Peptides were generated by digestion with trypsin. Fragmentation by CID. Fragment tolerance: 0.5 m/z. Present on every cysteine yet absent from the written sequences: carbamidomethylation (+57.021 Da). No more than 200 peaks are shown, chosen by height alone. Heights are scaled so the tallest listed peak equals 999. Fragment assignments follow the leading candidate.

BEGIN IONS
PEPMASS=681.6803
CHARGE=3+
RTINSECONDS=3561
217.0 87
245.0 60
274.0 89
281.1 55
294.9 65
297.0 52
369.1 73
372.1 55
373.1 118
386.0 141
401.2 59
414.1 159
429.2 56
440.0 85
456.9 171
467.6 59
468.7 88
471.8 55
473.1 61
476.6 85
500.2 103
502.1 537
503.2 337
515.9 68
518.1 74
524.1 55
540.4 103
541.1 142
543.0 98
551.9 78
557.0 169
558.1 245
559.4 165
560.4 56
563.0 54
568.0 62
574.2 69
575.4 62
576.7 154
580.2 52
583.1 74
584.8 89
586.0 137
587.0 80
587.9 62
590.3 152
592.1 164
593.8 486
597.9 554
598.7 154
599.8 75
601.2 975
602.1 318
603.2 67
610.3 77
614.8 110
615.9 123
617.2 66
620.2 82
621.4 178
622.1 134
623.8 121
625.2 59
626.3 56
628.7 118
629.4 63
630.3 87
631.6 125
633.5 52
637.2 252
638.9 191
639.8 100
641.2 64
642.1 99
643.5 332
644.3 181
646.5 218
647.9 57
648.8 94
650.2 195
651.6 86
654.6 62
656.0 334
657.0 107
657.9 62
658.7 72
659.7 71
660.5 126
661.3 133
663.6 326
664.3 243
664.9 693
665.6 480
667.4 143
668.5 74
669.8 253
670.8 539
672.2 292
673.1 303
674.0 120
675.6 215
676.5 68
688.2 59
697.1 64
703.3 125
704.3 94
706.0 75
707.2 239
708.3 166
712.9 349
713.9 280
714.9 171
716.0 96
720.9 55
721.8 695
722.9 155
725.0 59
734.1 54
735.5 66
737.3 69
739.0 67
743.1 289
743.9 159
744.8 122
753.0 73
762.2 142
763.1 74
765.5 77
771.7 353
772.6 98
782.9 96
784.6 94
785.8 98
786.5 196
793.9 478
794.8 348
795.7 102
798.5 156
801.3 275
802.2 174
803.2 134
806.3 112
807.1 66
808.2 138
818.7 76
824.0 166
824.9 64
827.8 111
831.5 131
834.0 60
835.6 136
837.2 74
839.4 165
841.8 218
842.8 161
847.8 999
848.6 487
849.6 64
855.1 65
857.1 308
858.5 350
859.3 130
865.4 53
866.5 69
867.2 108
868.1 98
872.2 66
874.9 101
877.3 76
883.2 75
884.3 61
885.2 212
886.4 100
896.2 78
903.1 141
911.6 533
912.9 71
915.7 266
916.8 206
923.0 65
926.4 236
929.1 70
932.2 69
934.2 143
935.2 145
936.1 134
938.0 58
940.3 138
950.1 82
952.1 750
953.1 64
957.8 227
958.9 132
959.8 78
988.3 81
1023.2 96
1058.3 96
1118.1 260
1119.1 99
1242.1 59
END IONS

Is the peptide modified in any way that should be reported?
None.

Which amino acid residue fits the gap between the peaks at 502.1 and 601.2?
gap=99.1; residue=valine (V); residue mass=99.1

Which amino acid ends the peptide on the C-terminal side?
The residue is arginine (R).

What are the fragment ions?
274.0 y2; 373.1 y3; 502.1 y4; 593.8 y11++; 601.2 y5; 602.1 y5 isotope; 643.5 y18+++; 650.2 y12++; 664.9 b13++; 712.9 b14-H2O++; 721.8 b14++; 771.7 b15++; 793.9 y15++; 801.3 y7; 802.2 y7 isotope; 857.1 b8; 858.5 y16++; 885.2 b17++; 1058.3 y10

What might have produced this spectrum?
DPDETEGLKEGASLVEVVR
Estimated confidence: 99%

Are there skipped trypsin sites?
1 altogether: after K9.

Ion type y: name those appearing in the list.
y2, y3, y4, y5, y7, y10, y11, y12, y15, y16 and y18.